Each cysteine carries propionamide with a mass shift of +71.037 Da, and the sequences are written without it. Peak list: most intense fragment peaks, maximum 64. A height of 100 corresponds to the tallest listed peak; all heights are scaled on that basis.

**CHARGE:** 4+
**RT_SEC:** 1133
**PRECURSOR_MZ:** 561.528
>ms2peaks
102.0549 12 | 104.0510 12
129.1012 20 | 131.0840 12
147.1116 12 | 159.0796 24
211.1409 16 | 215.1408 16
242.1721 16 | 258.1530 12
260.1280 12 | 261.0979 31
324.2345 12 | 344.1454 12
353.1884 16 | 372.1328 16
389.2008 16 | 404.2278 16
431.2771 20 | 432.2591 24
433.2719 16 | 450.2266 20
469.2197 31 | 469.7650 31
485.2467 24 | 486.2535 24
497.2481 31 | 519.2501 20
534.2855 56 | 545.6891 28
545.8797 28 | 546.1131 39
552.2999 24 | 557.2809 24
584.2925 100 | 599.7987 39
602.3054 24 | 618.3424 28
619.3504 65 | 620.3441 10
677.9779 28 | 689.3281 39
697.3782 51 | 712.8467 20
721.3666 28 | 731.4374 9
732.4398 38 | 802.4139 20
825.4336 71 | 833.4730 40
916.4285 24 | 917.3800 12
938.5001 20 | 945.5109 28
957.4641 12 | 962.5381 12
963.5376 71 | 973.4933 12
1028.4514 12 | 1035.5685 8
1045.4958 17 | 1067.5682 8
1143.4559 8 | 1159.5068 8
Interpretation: KKMEGDLNEMEIQLSHANR - 99%
PTMs: none
Chemical formula: C92H155N29O32S2
Theoretical neutral mass: 2242.0834 Da
Intensity explained: 39%
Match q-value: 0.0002
Residues the ladder does not order: M3-G5, N8-E9, H16-R19
Identified fragments: y5 = 584.29, y7 = 825.43, y9++ = 534.29, y6 = 697.38, y10++ = 599.80, b6 = 689.33, y8++ = 469.77, y4 = 497.25, y14+++ = 557.28, b2++ = 129.10, b8-NH3++ = 450.23, y12-NH3++ = 712.85, b7 = 802.41, y8 = 938.50, b9 = 1045.50, immonium E = 102.05, immonium M = 104.05, b9-NH3 = 1028.45, y9 = 1067.57, b10-NH3 = 1159.51

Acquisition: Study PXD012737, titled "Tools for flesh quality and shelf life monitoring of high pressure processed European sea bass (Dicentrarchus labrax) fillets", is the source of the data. Sample species: Dicentrarchus labrax. Myofibrillar (Tris/DTT/SDS) or sarcoplasmic (Tris) muscle extracts, acrylamide alkylation, short-GeLC in-gel trypsin digestion, C18 cleanup; nanoLC ChromXP C18 45 min gradient, TripleTOF 5600, IDA library of pooled mixture then SWATH per pool. Sample conditions: run type: pooled QC. The peptides come from proteins digested with trypsin. Note that the instrument was TripleTOF 5600.